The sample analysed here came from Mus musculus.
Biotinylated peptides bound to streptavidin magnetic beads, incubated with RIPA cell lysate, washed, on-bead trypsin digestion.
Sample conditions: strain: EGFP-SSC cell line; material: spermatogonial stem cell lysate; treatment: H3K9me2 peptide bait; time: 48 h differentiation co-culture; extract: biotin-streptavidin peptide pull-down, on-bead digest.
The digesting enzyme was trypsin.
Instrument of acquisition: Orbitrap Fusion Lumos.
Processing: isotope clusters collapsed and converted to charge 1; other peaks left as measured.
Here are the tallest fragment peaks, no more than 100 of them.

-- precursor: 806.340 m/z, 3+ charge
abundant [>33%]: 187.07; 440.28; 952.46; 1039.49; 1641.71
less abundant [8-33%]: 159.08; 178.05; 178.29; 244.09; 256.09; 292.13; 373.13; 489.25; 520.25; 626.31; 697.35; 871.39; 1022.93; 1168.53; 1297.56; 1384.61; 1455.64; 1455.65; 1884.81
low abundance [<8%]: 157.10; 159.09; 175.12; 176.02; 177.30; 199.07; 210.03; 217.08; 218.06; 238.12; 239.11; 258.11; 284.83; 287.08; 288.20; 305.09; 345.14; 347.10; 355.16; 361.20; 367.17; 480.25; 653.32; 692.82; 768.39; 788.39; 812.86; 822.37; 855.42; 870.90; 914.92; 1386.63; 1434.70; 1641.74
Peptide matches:
1. DAGEC[Carbamidomethyl]GSVGEASEESPSAAHQWR - 99%
Bond coverage: 19 of 22 | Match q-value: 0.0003 | Protein match: MKIAA0187 protein (Bms1, Q6ZQH0) | Residues: 545-567 | Species: Mus musculus | Observed mass: 2415.998 Da | Residues whose order the peaks leave open: D1-A2, G6-S7, G9-E10
Ions assigned:
157.10	int VG
159.08	a2+
159.09	W immonium
175.12	y1+
187.07	b2+
199.07	int SE-H2O
217.08	int SE
218.06	int C[Carbamidomethyl]G
244.09	b3+
258.11	int AGE
287.08	int C[Carbamidomethyl]GS-H2O
305.09	int C[Carbamidomethyl]GS
345.14	a4+
347.10	int GEC[Carbamidomethyl]
361.20	y2+
373.13	b4+
489.25	y3+
520.25	y9++
626.31	y4+
692.82	y12++
697.35	y5+
768.39	y6+
812.86	y15-NH3++
855.42	y7+
870.90	y16++
952.46	y8+
1022.93	y19++
1039.49	y9+
1168.53	y10+
1297.56	y11+
1384.61	y12+
1455.65	y13+
1641.71	y15+
1884.81	y18+